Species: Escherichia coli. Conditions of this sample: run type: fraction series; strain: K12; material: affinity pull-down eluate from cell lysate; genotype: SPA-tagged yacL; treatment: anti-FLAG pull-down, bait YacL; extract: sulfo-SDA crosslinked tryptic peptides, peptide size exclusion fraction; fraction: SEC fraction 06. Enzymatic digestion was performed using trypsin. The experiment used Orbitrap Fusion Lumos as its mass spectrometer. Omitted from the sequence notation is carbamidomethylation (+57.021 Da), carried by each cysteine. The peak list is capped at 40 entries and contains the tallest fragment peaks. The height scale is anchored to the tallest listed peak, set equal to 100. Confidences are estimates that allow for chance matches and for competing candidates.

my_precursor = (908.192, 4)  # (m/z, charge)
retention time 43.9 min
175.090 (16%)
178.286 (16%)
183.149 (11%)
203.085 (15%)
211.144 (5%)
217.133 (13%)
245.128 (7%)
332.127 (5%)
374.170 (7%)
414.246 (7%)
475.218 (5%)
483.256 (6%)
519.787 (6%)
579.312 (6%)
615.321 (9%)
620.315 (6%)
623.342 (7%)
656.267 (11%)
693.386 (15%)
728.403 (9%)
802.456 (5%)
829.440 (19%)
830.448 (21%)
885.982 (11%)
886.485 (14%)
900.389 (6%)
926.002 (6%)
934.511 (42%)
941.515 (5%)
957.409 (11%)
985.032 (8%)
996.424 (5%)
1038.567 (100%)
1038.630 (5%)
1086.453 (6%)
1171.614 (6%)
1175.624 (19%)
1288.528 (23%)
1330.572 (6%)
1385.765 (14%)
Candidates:
1) MAEGPFPEHYEPFETPLGTNPLHPNVISNPAAR	90%
Modifications: none; Formula: C164H241N43O49S; Theoretical neutral mass: 3628.7409 Da; Bonds covered: 15 of 32; Protein match: Formate dehydrogenase-O major subunit (fdoG, P32176); Taxon: Escherichia coli; Neutral mass: 3628.739 Da
Assigned peaks:
175.090  a(2)
183.149  internal PL-CO
203.085  b(2)
211.144  internal PL
217.133  internal PF-CO
245.128  internal PF
332.127  b(3)
374.170  internal FPE
414.246  y(4)
475.218  internal PFET
483.256  internal PLGTN
519.787  y(10)²⁺
579.312  y(11)-H2O²⁺
615.321  y(6)
623.342  y(18)³⁺
656.267  internal PEHYE
693.386  y(13)²⁺
728.403  y(7)
829.440  y(16)²⁺
885.982  y(17)²⁺
886.485  y(17)²⁺+i
926.002  y(18)-NH3²⁺
934.511  y(18)²⁺
941.515  y(9)
985.032  y(19)²⁺
996.424  b(9)
1038.567  y(10)
1171.614  y(22)²⁺
1175.624  y(11)
1288.528  b(11)
1385.765  y(13)